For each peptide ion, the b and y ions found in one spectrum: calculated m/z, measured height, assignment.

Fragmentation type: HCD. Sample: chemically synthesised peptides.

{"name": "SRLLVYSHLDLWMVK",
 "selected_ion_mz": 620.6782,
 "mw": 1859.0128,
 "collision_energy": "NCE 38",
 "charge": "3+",
 "peaks": [
  {"mz": 147.113, "intensity": 28, "ion": "y1"},
  {"mz": 246.181, "intensity": 11, "ion": "y2"},
  {"mz": 357.224, "intensity": 3, "ion": "b3"},
  {"mz": 377.222, "intensity": 4, "ion": "y3"},
  {"mz": 470.309, "intensity": 5, "ion": "b4"},
  {"mz": 478.769, "intensity": 13, "ion": "b8 2+"},
  {"mz": 521.281, "intensity": 2, "ion": "y8 2+"},
  {"mz": 535.311, "intensity": 7, "ion": "b9 2+"},
  {"mz": 563.301, "intensity": 4, "ion": "y4"},
  {"mz": 569.377, "intensity": 16, "ion": "b5"},
  {"mz": 592.825, "intensity": 100, "ion": "b10 2+"},
  {"mz": 649.367, "intensity": 18, "ion": "b11 2+"},
  {"mz": 676.385, "intensity": 3, "ion": "y5"},
  {"mz": 732.440, "intensity": 12, "ion": "b6"},
  {"mz": 742.406, "intensity": 7, "ion": "b12 2+"},
  {"mz": 807.927, "intensity": 3, "ion": "b13 2+"},
  {"mz": 819.472, "intensity": 20, "ion": "b7"},
  {"mz": 904.496, "intensity": 3, "ion": "y7"},
  {"mz": 956.531, "intensity": 4, "ion": "b8"},
  {"mz": 1184.642, "intensity": 4, "ion": "b10"},
  {"mz": 1297.726, "intensity": 2, "ion": "b11"}
]}

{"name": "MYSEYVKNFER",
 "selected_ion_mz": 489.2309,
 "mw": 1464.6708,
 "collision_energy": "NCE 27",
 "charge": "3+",
 "peaks": [
  {"mz": 175.119, "intensity": 4, "ion": "y1"},
  {"mz": 226.119, "intensity": 1, "ion": "y3 2+"},
  {"mz": 295.111, "intensity": 6, "ion": "b2"},
  {"mz": 347.188, "intensity": 3, "ion": "y5 2+"},
  {"mz": 396.722, "intensity": 2, "ion": "y6 2+"},
  {"mz": 451.230, "intensity": 4, "ion": "y3"},
  {"mz": 478.253, "intensity": 13, "ion": "y7 2+"},
  {"mz": 542.775, "intensity": 9, "ion": "y8 2+"},
  {"mz": 565.273, "intensity": 15, "ion": "y4"},
  {"mz": 586.291, "intensity": 95, "ion": "y9 2+"},
  {"mz": 667.822, "intensity": 100, "ion": "y10 2+"},
  {"mz": 693.368, "intensity": 17, "ion": "y5"},
  {"mz": 792.436, "intensity": 9, "ion": "y6"},
  {"mz": 955.500, "intensity": 7, "ion": "y7"},
  {"mz": 1084.542, "intensity": 2, "ion": "y8"}
]}

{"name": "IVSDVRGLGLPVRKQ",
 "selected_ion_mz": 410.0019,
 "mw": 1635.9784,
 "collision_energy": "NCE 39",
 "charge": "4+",
 "peaks": [
  {"mz": 147.076, "intensity": 2, "ion": "y1"},
  {"mz": 213.160, "intensity": 7, "ion": "b2"},
  {"mz": 275.171, "intensity": 7, "ion": "y2"},
  {"mz": 314.200, "intensity": 33, "ion": "y5 2+"},
  {"mz": 431.272, "intensity": 12, "ion": "y3"},
  {"mz": 484.306, "intensity": 9, "ion": "y9 2+"},
  {"mz": 530.341, "intensity": 28, "ion": "y4"},
  {"mz": 562.357, "intensity": 3, "ion": "y10 2+"},
  {"mz": 611.891, "intensity": 51, "ion": "y11 2+"},
  {"mz": 627.394, "intensity": 100, "ion": "y5"},
  {"mz": 669.404, "intensity": 6, "ion": "y12 2+"},
  {"mz": 712.920, "intensity": 18, "ion": "y13 2+"},
  {"mz": 740.478, "intensity": 3, "ion": "y6"},
  {"mz": 797.499, "intensity": 6, "ion": "y7"},
  {"mz": 897.515, "intensity": 2, "ion": "b9"},
  {"mz": 967.605, "intensity": 6, "ion": "y9"}
]}

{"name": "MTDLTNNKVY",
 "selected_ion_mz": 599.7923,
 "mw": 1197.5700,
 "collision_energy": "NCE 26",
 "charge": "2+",
 "peaks": [
  {"mz": 182.081, "intensity": 100, "ion": "y1"},
  {"mz": 233.095, "intensity": 72, "ion": "b2"},
  {"mz": 281.150, "intensity": 24, "ion": "y2"},
  {"mz": 348.122, "intensity": 76, "ion": "b3"},
  {"mz": 409.245, "intensity": 10, "ion": "y3"},
  {"mz": 459.721, "intensity": 22, "ion": "b8 2+"},
  {"mz": 461.206, "intensity": 17, "ion": "b4"},
  {"mz": 509.255, "intensity": 17, "ion": "b9 2+"},
  {"mz": 523.287, "intensity": 8, "ion": "y4"},
  {"mz": 534.272, "intensity": 6, "ion": "y9 2+"},
  {"mz": 562.254, "intensity": 10, "ion": "b5"},
  {"mz": 637.330, "intensity": 18, "ion": "y5"},
  {"mz": 676.297, "intensity": 4, "ion": "b6"},
  {"mz": 738.378, "intensity": 39, "ion": "y6"},
  {"mz": 790.340, "intensity": 7, "ion": "b7"},
  {"mz": 851.462, "intensity": 15, "ion": "y7"},
  {"mz": 918.435, "intensity": 25, "ion": "b8"},
  {"mz": 966.489, "intensity": 43, "ion": "y8"},
  {"mz": 1017.503, "intensity": 36, "ion": "b9"},
  {"mz": 1067.537, "intensity": 23, "ion": "y9"}
]}

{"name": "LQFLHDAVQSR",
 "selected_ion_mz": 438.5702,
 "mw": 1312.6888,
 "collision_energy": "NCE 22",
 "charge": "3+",
 "peaks": [
  {"mz": 242.150, "intensity": 20, "ion": "b2"},
  {"mz": 262.151, "intensity": 2, "ion": "y2"},
  {"mz": 320.184, "intensity": 2, "ion": "b5 2+"},
  {"mz": 377.698, "intensity": 2, "ion": "b6 2+"},
  {"mz": 389.218, "intensity": 2, "ion": "b3"},
  {"mz": 390.210, "intensity": 8, "ion": "y3"},
  {"mz": 406.704, "intensity": 24, "ion": "y7 2+"},
  {"mz": 413.216, "intensity": 2, "ion": "b7 2+"},
  {"mz": 463.246, "intensity": 9, "ion": "y8 2+"},
  {"mz": 489.278, "intensity": 4, "ion": "y4"},
  {"mz": 536.780, "intensity": 100, "ion": "y9 2+"},
  {"mz": 560.315, "intensity": 4, "ion": "y5"},
  {"mz": 600.810, "intensity": 29, "ion": "y10 2+"},
  {"mz": 675.342, "intensity": 6, "ion": "y6"},
  {"mz": 812.401, "intensity": 3, "ion": "y7"},
  {"mz": 825.425, "intensity": 1, "ion": "b7"}
]}

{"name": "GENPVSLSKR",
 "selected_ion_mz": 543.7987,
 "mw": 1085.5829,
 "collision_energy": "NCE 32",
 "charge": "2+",
 "peaks": [
  {"mz": 175.119, "intensity": 11, "ion": "y1"},
  {"mz": 187.071, "intensity": 38, "ion": "b2"},
  {"mz": 301.114, "intensity": 20, "ion": "b3"},
  {"mz": 303.214, "intensity": 2, "ion": "y2"},
  {"mz": 345.219, "intensity": 4, "ion": "y6 2+"},
  {"mz": 390.246, "intensity": 13, "ion": "y3"},
  {"mz": 393.745, "intensity": 88, "ion": "y7 2+"},
  {"mz": 398.167, "intensity": 6, "ion": "b4"},
  {"mz": 450.767, "intensity": 49, "ion": "y8 2+"},
  {"mz": 497.235, "intensity": 1, "ion": "b5"},
  {"mz": 503.330, "intensity": 14, "ion": "y4"},
  {"mz": 515.288, "intensity": 2, "ion": "y9 2+"},
  {"mz": 590.362, "intensity": 71, "ion": "y5"},
  {"mz": 689.430, "intensity": 25, "ion": "y6"},
  {"mz": 786.483, "intensity": 100, "ion": "y7"},
  {"mz": 900.526, "intensity": 17, "ion": "y8"}
]}

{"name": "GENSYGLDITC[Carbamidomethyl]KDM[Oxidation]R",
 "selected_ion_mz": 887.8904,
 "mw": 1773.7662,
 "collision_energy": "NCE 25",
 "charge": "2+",
 "peaks": [
  {"mz": 175.119, "intensity": 3, "ion": "y1"},
  {"mz": 187.071, "intensity": 3, "ion": "b2"},
  {"mz": 301.114, "intensity": 5, "ion": "b3"},
  {"mz": 322.154, "intensity": 100, "ion": "y2"},
  {"mz": 388.146, "intensity": 15, "ion": "b4"},
  {"mz": 437.181, "intensity": 14, "ion": "y3"},
  {"mz": 551.210, "intensity": 10, "ion": "b5"},
  {"mz": 565.276, "intensity": 3, "ion": "y4"},
  {"mz": 608.231, "intensity": 5, "ion": "b6"},
  {"mz": 612.789, "intensity": 20, "ion": "y10 2+"},
  {"mz": 694.321, "intensity": 24, "ion": "y11 2+"},
  {"mz": 721.315, "intensity": 10, "ion": "b7"},
  {"mz": 725.307, "intensity": 20, "ion": "y5"},
  {"mz": 737.837, "intensity": 29, "ion": "y12 2+"},
  {"mz": 794.858, "intensity": 56, "ion": "y13 2+"},
  {"mz": 826.355, "intensity": 46, "ion": "y6"},
  {"mz": 836.342, "intensity": 19, "ion": "b8"},
  {"mz": 859.380, "intensity": 5, "ion": "y14 2+"},
  {"mz": 939.439, "intensity": 47, "ion": "y7"},
  {"mz": 949.426, "intensity": 10, "ion": "b9"},
  {"mz": 1050.474, "intensity": 5, "ion": "b10"},
  {"mz": 1054.466, "intensity": 53, "ion": "y8"},
  {"mz": 1167.550, "intensity": 15, "ion": "y9"},
  {"mz": 1224.571, "intensity": 63, "ion": "y10"},
  {"mz": 1387.634, "intensity": 12, "ion": "y11"},
  {"mz": 1453.626, "intensity": 47, "ion": "b13"}
]}

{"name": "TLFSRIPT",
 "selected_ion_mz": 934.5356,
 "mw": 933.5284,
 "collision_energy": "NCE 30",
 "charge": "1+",
 "peaks": [
  {"mz": 215.139, "intensity": 13, "ion": "b2"},
  {"mz": 217.118, "intensity": 15, "ion": "y2"},
  {"mz": 330.202, "intensity": 4, "ion": "y3"},
  {"mz": 362.207, "intensity": 16, "ion": "b3"},
  {"mz": 449.239, "intensity": 7, "ion": "b4"},
  {"mz": 573.336, "intensity": 5, "ion": "y5"},
  {"mz": 605.341, "intensity": 100, "ion": "b5"},
  {"mz": 718.425, "intensity": 43, "ion": "b6"},
  {"mz": 815.477, "intensity": 8, "ion": "b7"},
  {"mz": 833.488, "intensity": 36, "ion": "y7"}
]}

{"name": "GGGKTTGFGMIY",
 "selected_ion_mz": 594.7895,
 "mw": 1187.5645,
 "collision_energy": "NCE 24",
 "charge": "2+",
 "peaks": [
  {"mz": 182.081, "intensity": 43, "ion": "y1"},
  {"mz": 295.165, "intensity": 41, "ion": "y2"},
  {"mz": 300.167, "intensity": 3, "ion": "b4"},
  {"mz": 382.190, "intensity": 6, "ion": "b9 2+"},
  {"mz": 401.214, "intensity": 2, "ion": "b5"},
  {"mz": 426.206, "intensity": 1, "ion": "y3"},
  {"mz": 447.711, "intensity": 24, "ion": "b10 2+"},
  {"mz": 483.227, "intensity": 2, "ion": "y4"},
  {"mz": 502.262, "intensity": 4, "ion": "b6"},
  {"mz": 504.253, "intensity": 15, "ion": "b11 2+"},
  {"mz": 559.283, "intensity": 5, "ion": "b7"},
  {"mz": 706.352, "intensity": 8, "ion": "b8"},
  {"mz": 763.373, "intensity": 27, "ion": "b9"},
  {"mz": 894.414, "intensity": 100, "ion": "b10"},
  {"mz": 1007.498, "intensity": 24, "ion": "b11"},
  {"mz": 1074.529, "intensity": 1, "ion": "y10"}
]}

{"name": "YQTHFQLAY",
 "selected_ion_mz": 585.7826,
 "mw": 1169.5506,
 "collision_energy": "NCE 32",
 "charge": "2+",
 "peaks": [
  {"mz": 182.081, "intensity": 100, "ion": "y1"},
  {"mz": 253.118, "intensity": 37, "ion": "y2"},
  {"mz": 292.129, "intensity": 9, "ion": "b2"},
  {"mz": 339.156, "intensity": 3, "ion": "b5 2+"},
  {"mz": 366.202, "intensity": 1, "ion": "y3"},
  {"mz": 393.177, "intensity": 2, "ion": "b3"},
  {"mz": 403.185, "intensity": 27, "ion": "b6 2+"},
  {"mz": 459.727, "intensity": 5, "ion": "b7 2+"},
  {"mz": 530.236, "intensity": 12, "ion": "b4"},
  {"mz": 677.304, "intensity": 20, "ion": "b5"},
  {"mz": 778.388, "intensity": 2, "ion": "y6"},
  {"mz": 805.363, "intensity": 56, "ion": "b6"},
  {"mz": 879.436, "intensity": 3, "ion": "y7"},
  {"mz": 918.447, "intensity": 27, "ion": "b7"},
  {"mz": 989.484, "intensity": 12, "ion": "b8"}
]}

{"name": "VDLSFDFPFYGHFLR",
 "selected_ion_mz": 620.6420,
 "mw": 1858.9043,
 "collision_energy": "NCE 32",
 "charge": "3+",
 "peaks": [
  {"mz": 175.119, "intensity": 6, "ion": "y1"},
  {"mz": 215.103, "intensity": 28, "ion": "b2"},
  {"mz": 218.139, "intensity": 2, "ion": "y3 2+"},
  {"mz": 288.203, "intensity": 4, "ion": "y2"},
  {"mz": 328.187, "intensity": 6, "ion": "b3"},
  {"mz": 396.711, "intensity": 3, "ion": "y6 2+"},
  {"mz": 415.219, "intensity": 2, "ion": "b4"},
  {"mz": 435.271, "intensity": 6, "ion": "y3"},
  {"mz": 470.245, "intensity": 6, "ion": "y7 2+"},
  {"mz": 518.772, "intensity": 52, "ion": "y8 2+"},
  {"mz": 572.330, "intensity": 7, "ion": "y4"},
  {"mz": 592.306, "intensity": 20, "ion": "y9 2+"},
  {"mz": 629.352, "intensity": 29, "ion": "y5"},
  {"mz": 649.819, "intensity": 5, "ion": "y10 2+"},
  {"mz": 723.354, "intensity": 5, "ion": "y11 2+"},
  {"mz": 766.870, "intensity": 3, "ion": "y12 2+"},
  {"mz": 792.415, "intensity": 31, "ion": "y6"},
  {"mz": 823.412, "intensity": 1, "ion": "y13 2+"},
  {"mz": 939.484, "intensity": 24, "ion": "y7"},
  {"mz": 1036.536, "intensity": 100, "ion": "y8"},
  {"mz": 1183.605, "intensity": 13, "ion": "y9"},
  {"mz": 1298.632, "intensity": 12, "ion": "y10"},
  {"mz": 1445.700, "intensity": 1, "ion": "y11"},
  {"mz": 1532.732, "intensity": 2, "ion": "y12"}
]}